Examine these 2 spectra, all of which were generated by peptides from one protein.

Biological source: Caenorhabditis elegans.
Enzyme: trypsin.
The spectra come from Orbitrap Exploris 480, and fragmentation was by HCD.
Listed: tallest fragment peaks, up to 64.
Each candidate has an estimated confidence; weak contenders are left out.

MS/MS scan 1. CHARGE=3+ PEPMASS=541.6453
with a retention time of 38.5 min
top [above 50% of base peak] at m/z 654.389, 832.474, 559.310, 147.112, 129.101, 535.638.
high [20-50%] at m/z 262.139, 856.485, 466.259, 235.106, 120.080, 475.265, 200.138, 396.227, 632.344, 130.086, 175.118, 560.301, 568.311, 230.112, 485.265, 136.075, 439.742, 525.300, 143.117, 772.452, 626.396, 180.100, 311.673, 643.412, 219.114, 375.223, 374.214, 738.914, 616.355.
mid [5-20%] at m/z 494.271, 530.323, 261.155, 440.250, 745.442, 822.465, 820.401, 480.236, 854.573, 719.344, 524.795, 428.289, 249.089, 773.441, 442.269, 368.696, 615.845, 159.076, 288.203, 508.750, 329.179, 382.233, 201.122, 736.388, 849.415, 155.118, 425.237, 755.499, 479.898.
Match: RSPLSLHSAVSLIDK - 99%
Peaks accounted for: 654.389 is b6; 832.474 is y8; 559.310 is b11-H2O^2; 147.112 is y1; 129.101 is y1-H2O; 535.638 is precursor-H2O^3; 262.139 is y2; 466.259 is b9-H2O^2; 475.265 is b9^2; 396.227 is b7^2; 130.086 is y1-NH3; 568.311 is b11^2; 485.265 is y9^2; 439.742 is b8^2; 626.396 is a6; 375.223 is y3; 738.914 is b14^2; 745.442 is y7; 524.795 is b10^2; 773.441 is b7-H2O; 615.845 is b12-H2O^2; 159.076 is int. SA; 201.122 is int. LS

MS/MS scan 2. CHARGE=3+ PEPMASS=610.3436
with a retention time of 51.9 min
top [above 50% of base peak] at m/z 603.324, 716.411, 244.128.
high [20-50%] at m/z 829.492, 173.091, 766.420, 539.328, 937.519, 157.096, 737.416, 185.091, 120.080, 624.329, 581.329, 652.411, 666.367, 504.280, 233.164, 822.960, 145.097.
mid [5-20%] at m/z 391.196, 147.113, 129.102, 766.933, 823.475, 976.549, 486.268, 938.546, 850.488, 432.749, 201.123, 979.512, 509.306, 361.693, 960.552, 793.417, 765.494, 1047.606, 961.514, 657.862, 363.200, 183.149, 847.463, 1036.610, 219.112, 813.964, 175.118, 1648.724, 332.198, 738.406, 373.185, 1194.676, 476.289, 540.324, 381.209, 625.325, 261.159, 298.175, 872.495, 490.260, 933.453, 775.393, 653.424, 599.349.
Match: SPLSLHSAVSLIDKFSK - 99%
Peaks accounted for: 766.420 is y14^2; 937.519 is y8; 157.096 is a2; 737.416 is y6; 185.091 is b2; 120.080 is immonium F; 624.329 is y5; 581.329 is y16^3; 666.367 is y12^2; 504.280 is int. IDKF; 822.960 is y15^2; 391.196 is int. DKF; 147.113 is y1; 129.102 is y1-H2O; 850.488 is y7; 979.512 is b10; 509.306 is y4; 361.693 is b7^2; 793.417 is b8; 961.514 is b10-H2O; 657.862 is y12-NH3^2; 363.200 is y3-H2O; 1036.610 is y9; 813.964 is y15-H2O^2; 1194.676 is y11; 381.209 is y3; 298.175 is b3; 490.260 is b10^2; 775.393 is b8-H2O

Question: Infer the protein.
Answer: Serine/threonine-protein phosphatase 4 regulatory subunit 1 (ppfr-1, G5ECH5).